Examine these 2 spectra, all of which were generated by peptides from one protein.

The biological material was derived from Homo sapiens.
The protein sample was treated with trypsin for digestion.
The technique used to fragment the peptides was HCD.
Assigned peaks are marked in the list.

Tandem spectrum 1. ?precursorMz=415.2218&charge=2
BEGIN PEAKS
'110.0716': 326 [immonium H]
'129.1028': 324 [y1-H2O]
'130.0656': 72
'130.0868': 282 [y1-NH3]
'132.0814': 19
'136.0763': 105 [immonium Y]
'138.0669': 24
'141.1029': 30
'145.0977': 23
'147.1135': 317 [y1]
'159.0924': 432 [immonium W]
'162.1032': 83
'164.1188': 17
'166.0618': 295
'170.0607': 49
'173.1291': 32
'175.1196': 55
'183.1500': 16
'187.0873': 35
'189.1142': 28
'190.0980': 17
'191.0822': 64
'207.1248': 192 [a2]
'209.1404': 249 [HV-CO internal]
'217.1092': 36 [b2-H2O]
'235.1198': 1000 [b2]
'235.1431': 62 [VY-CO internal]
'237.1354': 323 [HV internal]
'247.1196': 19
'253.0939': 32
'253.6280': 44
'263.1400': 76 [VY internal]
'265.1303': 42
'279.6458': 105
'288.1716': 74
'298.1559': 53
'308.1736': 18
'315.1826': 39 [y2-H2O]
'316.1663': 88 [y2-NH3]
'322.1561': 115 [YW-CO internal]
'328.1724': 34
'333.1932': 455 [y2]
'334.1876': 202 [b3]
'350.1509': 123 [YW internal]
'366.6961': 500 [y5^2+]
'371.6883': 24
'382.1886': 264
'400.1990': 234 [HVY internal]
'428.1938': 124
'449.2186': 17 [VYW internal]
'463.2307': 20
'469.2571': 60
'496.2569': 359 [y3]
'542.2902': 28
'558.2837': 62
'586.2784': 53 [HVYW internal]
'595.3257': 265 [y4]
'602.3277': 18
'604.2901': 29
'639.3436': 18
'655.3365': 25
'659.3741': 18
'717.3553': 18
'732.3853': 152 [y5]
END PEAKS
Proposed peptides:
1. PHVYWK, 98%

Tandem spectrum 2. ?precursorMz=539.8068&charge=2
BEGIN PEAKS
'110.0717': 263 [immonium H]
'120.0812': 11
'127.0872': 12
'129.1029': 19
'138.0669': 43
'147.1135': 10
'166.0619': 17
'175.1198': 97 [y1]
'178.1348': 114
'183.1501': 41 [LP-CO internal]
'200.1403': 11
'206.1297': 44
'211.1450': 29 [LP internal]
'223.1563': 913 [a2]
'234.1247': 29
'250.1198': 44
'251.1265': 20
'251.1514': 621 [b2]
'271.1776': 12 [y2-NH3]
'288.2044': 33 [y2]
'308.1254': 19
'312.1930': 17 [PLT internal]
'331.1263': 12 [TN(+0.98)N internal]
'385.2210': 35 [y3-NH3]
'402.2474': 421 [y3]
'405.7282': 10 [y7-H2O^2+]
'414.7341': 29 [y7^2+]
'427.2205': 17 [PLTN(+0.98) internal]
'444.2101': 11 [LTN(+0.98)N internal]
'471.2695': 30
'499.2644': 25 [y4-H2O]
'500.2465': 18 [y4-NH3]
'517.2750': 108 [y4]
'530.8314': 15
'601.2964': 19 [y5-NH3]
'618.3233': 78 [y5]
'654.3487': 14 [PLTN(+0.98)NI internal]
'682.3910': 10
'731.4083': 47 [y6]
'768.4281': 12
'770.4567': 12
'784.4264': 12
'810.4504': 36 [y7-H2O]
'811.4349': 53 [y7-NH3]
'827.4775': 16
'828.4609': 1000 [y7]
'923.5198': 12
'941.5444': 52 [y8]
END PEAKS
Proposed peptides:
1. HLPLTN(+0.98)NIR, 99%

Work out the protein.
Titin (TTN, Q8WZ42).